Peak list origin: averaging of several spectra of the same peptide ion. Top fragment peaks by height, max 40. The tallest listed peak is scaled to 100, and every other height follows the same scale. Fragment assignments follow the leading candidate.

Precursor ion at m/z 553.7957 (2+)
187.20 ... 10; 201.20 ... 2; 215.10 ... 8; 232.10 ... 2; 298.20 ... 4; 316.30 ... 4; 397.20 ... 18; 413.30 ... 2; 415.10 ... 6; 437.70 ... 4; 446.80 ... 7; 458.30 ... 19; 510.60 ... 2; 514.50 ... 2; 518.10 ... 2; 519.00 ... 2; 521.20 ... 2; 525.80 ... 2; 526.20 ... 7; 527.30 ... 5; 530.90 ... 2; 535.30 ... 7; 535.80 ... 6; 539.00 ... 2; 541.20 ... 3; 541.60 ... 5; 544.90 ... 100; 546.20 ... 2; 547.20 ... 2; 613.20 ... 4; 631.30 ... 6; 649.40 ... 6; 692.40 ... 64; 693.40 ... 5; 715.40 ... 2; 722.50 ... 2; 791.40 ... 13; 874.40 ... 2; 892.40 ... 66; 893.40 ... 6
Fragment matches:
* 232.10 = y2 +GR
* 458.30 = y4 +PE
* 692.40 = y6 +FS
* 791.40 = y7 +V
* 892.40 = y8 +T
* 446.80 = y8++
* 215.10 = b2 +TI
* 316.30 = b3 +T
* 415.10 = b4 +V
* 649.40 = b6 +FS
* 298.20 = b3-H2O
* 397.20 = b4-H2O
* 631.30 = b6-H2O
* 187.20 = a2
* 544.90 = prec-H2O++
* 693.40 = y6 isotope
* 893.40 = y8 isotope
Plausible peptides:
* TITVFSPEGR 99%
Modified residues: none | Calculated monoisotopic mass: 1105.5768 Da | Matched intensity: 83% | Cleavages seen: 5 of 9 | Protein match: Probable proteasome subunit alpha type-1 (SPBC646.16, O94517) | Protein's organism: Schizosaccharomyces pombe | Order not fixed by the main ion series: T1-I2, F5-S6, P7-E8, G9-R10

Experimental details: The biological source of the sample is Schizosaccharomyces pombe. The peptide ions were fragmented by CID. Low-resolution MS/MS; allow 0.5 m/z on fragment masses.